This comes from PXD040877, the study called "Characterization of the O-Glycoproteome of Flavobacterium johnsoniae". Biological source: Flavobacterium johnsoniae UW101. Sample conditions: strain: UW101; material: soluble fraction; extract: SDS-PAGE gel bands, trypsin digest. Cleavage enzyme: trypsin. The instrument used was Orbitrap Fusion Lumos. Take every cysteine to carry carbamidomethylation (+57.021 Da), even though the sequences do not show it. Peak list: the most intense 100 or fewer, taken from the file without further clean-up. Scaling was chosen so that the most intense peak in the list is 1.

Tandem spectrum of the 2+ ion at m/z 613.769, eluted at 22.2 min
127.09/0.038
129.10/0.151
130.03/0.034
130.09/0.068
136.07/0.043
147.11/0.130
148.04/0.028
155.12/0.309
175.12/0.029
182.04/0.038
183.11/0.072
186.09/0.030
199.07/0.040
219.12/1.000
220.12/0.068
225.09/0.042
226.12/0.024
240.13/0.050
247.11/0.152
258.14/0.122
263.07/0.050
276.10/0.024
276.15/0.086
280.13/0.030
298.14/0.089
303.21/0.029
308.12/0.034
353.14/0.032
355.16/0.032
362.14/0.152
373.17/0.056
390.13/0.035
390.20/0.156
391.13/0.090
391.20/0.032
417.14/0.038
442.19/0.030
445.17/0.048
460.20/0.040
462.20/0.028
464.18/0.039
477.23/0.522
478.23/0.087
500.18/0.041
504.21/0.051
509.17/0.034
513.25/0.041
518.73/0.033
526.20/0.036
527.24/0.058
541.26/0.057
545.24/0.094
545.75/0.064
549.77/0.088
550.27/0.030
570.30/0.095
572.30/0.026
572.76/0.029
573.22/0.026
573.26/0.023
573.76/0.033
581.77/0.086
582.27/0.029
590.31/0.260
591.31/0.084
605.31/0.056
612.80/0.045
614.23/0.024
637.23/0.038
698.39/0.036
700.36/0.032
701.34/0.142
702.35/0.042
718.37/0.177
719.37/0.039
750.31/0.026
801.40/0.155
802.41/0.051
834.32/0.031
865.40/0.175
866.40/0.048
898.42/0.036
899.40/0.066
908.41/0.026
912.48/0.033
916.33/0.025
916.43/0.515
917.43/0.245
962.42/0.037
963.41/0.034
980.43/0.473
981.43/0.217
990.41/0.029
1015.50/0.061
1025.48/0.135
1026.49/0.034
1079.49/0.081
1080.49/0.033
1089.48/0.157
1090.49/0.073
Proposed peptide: M(+15.99)VDM(+15.99)QLSNEK - almost certain, 99%
Modified residues: oxidation on M1 and oxidation on M4
Elemental formula: C48H83N13O20S2
Calculated mass: 1225.5319 Da
Share of listed intensity explained: 71%
Cleavages seen: 9 of 9
From protein: N-acetylmuramic acid 6-phosphate etherase (murQ, A5FAF8)
Protein positions: 223-232
Organism: Flavobacterium johnsoniae
Neutral mass: 1225.523 Da
Marked peaks: 219.12 a2, 477.23 y4, 916.43 y8-CH4SO, 980.43 y8, 590.31 y5, 917.43 y8-CH4SO iso1, 981.43 y8 iso1, 718.37 y6, 865.40 y7, 390.20 y3, 801.40 y7-CH4SO, 247.11 b2, 362.14 b3, 129.10 y1-H2O, 701.34 y6-NH3, 147.11 y1, 258.14 y2-H2O, 391.13 int. DM(+15.99)Q, 298.14 b3-CH4SO, 478.23 y4 iso1, 581.77 precursor-CH4SO++, 276.15 y2, 591.31 y5 iso1, 1079.49 y9, 183.11 b2-CH4SO, 130.09 y1-NH3, 220.12 a2 iso1, 1015.50 y9-CH4SO, 373.17 y3-NH3, 802.41 y7-CH4SO iso1, 504.21 int. DM(+15.99)QL, 263.07 int. DM(+15.99), 866.40 y7 iso1, 445.17 b4-CH4SO, 702.35 y6-NH3 iso1, 460.20 y4-NH3, 719.37 y6 iso1, 637.23 b5, 962.42 y8-H2O, 963.41 y8-H2O iso1, 509.17 b4, 1080.49 y9 iso1, 391.20 y3 iso1, 700.36 y6-H2O, 582.27 precursor-CH4SO++ iso1, 572.30 y5-H2O, 750.31 b6, 276.10 int. M(+15.99)Q